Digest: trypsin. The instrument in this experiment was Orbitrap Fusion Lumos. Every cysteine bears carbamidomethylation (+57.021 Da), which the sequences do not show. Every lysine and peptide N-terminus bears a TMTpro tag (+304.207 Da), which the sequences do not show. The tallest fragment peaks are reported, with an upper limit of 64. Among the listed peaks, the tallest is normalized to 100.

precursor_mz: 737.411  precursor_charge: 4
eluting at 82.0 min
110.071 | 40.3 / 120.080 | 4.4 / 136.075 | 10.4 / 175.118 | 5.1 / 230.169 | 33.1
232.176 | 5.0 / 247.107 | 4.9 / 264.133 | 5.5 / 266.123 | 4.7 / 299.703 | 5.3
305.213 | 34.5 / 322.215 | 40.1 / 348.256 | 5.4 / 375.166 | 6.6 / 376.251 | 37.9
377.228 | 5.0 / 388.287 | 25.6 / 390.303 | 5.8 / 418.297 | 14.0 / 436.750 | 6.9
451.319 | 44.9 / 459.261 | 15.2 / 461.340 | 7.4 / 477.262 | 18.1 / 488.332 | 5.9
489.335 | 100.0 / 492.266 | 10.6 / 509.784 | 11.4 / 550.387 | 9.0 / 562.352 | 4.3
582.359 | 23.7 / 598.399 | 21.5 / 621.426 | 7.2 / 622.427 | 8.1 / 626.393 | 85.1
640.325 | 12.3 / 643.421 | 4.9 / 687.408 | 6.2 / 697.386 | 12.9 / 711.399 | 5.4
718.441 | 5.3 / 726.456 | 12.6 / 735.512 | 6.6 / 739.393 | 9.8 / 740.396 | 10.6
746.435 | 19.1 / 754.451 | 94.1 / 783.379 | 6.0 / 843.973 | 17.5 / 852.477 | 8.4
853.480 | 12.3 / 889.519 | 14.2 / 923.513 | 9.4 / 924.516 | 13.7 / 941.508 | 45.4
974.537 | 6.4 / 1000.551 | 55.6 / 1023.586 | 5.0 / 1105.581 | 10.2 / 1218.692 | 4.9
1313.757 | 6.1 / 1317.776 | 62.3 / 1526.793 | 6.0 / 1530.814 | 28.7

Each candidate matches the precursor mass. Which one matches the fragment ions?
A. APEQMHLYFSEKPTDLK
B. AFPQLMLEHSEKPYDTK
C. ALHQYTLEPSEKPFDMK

(C)

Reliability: firm
Annotation:
489.34	b(2)
754.45	b(4)
626.39	b(3)
1000.55	b(6)-H2O
941.51	y(5)
451.32	y(1)
110.07	H immonium
376.25	b(1)
305.21	tag ion
582.36	y(2)
598.40	a(3)
746.44	int PSEK
843.97	y(9)^2+
459.26	b(5)^2+
697.39	y(3)
726.46	a(4)
509.78	b(6)^2+
136.08	Y immonium
461.34	a(2)
687.41	y(6)^2+
348.26	a(1)
266.12	int HQ
120.08	F immonium
562.35	int EK
Apparently also in the isolation window: GDYVLAVK, charge 2, m/z 736.95; its peaks: b(2) 477.26, y(2) 550.39, y(3) 621.43, b(3) 640.33, b(4) 739.39, b(5) 852.48, b(6) 923.51